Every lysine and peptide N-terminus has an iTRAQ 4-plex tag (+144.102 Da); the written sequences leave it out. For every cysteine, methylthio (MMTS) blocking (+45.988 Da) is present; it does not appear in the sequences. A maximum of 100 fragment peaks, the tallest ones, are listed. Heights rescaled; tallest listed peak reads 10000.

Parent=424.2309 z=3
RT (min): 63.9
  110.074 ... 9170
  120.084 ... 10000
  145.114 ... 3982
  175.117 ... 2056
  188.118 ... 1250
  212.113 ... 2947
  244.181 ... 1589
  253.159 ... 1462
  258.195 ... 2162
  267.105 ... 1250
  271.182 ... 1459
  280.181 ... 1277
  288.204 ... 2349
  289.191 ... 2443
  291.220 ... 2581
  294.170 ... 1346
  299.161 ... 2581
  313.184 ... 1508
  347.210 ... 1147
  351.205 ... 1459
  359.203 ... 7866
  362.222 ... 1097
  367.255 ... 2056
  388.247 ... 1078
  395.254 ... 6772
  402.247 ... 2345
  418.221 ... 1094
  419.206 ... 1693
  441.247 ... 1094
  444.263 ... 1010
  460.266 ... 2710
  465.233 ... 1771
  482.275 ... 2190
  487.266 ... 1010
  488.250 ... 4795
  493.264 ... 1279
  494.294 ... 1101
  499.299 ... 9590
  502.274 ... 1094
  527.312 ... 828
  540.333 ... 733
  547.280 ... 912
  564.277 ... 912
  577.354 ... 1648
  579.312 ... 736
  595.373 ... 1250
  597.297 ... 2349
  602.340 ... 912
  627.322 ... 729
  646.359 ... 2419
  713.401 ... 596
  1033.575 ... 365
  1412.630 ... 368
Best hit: VDEHFPNLR
How sure: very likely, 90%
PTMs: only the fixed ones; Precursor mass error: +9.5 ppm; Backbone bonds with an ion: 8 of 8; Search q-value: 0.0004; Precursor neutral mass: 1269.671 Da; Order not shown by the fragments: none
Fragment assignments: Imm-H (110.074), y1 (175.117), b1 (244.181), y2 (288.204), b2 (359.203), y3 (402.247), parent-18^3 (418.221), y4-17 (482.275), b3 (488.250), y4 (499.299), y5 (646.359)

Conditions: Taxon: Acidithiobacillus ferrooxidans ATCC 53993. Conditions of this sample: strain: ATCC 53993; material: cells; itraq mix: control (114), adapted to 100 mM CdSO4 (115), 60 min shock in 75 mM CdSO4 (116). Proteins were cut into peptides with trypsin. The data come from TripleTOF 5600.